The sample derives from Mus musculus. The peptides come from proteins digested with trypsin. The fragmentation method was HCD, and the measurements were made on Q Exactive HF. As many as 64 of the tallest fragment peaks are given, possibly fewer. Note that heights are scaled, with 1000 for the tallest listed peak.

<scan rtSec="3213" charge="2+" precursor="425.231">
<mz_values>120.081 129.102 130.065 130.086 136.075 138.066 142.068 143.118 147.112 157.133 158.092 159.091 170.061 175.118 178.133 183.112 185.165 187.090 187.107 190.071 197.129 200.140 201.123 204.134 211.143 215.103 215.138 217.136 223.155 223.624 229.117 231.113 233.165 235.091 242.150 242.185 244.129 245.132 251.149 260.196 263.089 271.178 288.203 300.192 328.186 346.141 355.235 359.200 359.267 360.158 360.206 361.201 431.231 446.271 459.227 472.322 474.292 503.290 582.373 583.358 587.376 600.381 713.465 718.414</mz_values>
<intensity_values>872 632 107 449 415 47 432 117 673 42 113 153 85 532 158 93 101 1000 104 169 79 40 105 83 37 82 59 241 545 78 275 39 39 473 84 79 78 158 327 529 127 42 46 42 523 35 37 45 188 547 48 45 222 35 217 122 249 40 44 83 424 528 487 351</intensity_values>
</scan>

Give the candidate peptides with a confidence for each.
MMIDVIK (high)

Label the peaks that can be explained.
y1 147.112; y2 260.196; y3 359.267; y4 474.292; y5 587.376; y6 718.414; b2 263.089; y1-H2O 129.102; y1-NH3 130.086; y2-H2O 242.185; a2 235.091; internal IDV 328.186; internal MID 360.158; internal MIDV 459.227